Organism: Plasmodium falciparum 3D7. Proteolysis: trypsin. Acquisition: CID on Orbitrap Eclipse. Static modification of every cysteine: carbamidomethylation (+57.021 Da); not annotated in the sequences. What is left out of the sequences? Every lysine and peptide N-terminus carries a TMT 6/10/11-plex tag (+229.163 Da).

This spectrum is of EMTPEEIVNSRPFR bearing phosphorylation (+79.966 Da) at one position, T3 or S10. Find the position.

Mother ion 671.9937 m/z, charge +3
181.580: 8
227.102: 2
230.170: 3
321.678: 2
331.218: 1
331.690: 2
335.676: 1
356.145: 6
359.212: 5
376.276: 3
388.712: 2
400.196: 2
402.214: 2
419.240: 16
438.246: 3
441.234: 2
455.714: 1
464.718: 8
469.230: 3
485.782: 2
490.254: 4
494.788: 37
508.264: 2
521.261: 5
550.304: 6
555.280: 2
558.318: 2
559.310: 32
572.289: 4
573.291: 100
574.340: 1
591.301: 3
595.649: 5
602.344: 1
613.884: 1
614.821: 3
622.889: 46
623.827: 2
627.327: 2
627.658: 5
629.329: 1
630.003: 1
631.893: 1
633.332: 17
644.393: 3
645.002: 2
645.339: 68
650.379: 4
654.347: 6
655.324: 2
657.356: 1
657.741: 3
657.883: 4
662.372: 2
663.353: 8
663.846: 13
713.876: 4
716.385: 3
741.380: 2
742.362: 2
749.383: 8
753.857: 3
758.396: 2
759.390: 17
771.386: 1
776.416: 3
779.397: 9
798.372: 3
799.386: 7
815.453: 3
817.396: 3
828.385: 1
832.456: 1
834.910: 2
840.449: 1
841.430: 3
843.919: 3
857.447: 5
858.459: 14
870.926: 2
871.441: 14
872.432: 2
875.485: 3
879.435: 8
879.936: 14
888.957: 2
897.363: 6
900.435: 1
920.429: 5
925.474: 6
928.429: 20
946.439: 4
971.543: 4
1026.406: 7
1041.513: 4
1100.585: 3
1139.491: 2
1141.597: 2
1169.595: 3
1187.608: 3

ion(s): y8++ at 494.788, y9++ at 559.310 and b6 at 1026.406 | fits: T3 | does not fit: S10. Result: site T3, EMT(ph)PEEIVNSRPFR.

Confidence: high
Ion assignments:
* 419.240 = y3
* 662.372 = y5
* 331.690 = y5++
* 776.416 = y6
* 388.712 = y6++
* 875.485 = y7
* 438.246 = y7++
* 494.788 = y8++
* 559.310 = y9++
* 623.827 = y10++
* 828.385 = y13++
* 359.212 = b1
* 490.254 = b2
* 897.363 = b5
* 1026.406 = b6
* 1139.491 = b7
* 798.372 = b11++
* 920.429 = b13++
* 402.214 = y3-NH3
* 558.318 = y4-NH3
* 759.390 = y6-NH3
* 858.459 = y7-NH3
* 971.543 = y8-NH3
* 485.782 = y8-H2O++
* 1100.585 = y9-NH3
* 550.304 = y9-H2O++
* 614.821 = y10-H2O++
* 663.353 = y11-H2O++
* 663.846 = y11-NH3++
* 713.876 = y12-H3PO4++
* 753.857 = y12-H2O++
* 779.397 = y13-H3PO4++
* 573.291 = b3-H3PO4
* 799.386 = b5-H3PO4
* 928.429 = b6-H3PO4
* 1041.513 = b7-H3PO4
* 749.383 = b11-H3PO4++
* 871.441 = b13-H3PO4++
* 331.218 = a1
* 227.102 = internal PE
* 356.145 = internal PEE
* 469.230 = internal PEEI
* 230.170 = tag ion